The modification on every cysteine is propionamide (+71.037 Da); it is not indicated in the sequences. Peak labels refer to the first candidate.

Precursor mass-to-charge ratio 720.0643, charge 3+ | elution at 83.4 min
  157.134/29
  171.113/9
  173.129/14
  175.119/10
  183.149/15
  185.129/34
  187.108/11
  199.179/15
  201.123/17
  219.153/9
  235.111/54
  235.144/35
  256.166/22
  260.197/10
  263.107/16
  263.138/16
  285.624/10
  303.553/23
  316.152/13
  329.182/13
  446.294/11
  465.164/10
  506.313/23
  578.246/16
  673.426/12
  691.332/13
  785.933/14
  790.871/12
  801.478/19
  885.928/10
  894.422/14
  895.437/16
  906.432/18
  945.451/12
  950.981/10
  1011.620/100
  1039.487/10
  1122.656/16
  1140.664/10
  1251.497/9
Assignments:
ion	m/z
y2	260.197
y4	446.294
y6	673.426
y7	801.478
y9	1011.620
y9++	506.313
b2	263.107
b4	465.164
b5	578.246
b6	691.332
b9	906.432
y10-NH3	1122.656
a2	235.111
int. IA-CO	157.134
int. GI	171.113
int. LS-CO	173.129
int. IA	185.129
int. VS	187.108
int. LS	201.123
int. SDL	316.152
int. IASG	329.182
Candidate: M[Dioxidation]VSDLIASGIQPLQNLSVLK
Certainty: 0.90
Could also be: none found
Modifications: dioxidation on M1
Theoretical neutral mass: 2157.1715 Da
Mass error: -0.2 ppm
Matched intensity: 63%
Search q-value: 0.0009
Protein match: Maleylacetoacetate isomerase (GSTZ1, A0AAA9TXU3)
Protein positions: 220-239
Stretches of unproven order: M1-V2, S3-D4, A7-G9, I10-Q11, P12-L13, N15-L16, S17-V18, L19-K20

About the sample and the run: Sample origin: Bos taurus. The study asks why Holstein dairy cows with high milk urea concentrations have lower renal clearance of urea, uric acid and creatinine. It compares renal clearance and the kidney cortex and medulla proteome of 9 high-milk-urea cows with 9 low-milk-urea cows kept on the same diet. Sample conditions: strain: German Holstein; material: kidney cortex and medulla; medium: total mixed ration, 15% crude protein. The peptides result from digestion with trypsin. Recorded on Q Exactive HF.